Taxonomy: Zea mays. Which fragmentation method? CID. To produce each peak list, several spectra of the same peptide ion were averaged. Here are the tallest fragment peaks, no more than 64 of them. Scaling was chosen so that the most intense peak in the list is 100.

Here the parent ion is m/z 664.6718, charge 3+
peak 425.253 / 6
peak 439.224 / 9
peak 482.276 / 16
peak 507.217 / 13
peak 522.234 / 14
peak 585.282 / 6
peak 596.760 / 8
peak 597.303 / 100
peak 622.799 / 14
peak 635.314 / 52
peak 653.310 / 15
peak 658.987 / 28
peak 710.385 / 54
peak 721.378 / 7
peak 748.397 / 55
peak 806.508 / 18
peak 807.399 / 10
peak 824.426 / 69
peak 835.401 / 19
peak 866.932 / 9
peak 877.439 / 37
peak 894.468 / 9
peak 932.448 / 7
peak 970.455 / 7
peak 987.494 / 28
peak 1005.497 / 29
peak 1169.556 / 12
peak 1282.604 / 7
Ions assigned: y3 (425.253); y4 (482.276); y5 (597.303); y6 (710.385); y7 (824.426); y8 (987.494); y10(2+) (622.799); y14(2+) (866.932); y15(2+) (932.448); b4 (522.234); b5 (635.314); b6 (748.397); b7 (877.439); b7(2+) (439.224); b8 (1005.497); b10 (1282.604); y7-NH3 (807.399); y8-NH3 (970.455); p-NH3(3+) (658.987); int. MFDL (507.217)
Candidate: KMFDLIEQYNLN(deam)GHIR
Match probability: 99%
Alternatives: none
Cleavages seen: 12 of 15 | Source protein: Sucrose synthase 2 (SUS1, P49036) | Location: 631-646 | Order not fixed by the main ion series: F3-D4, H14-R16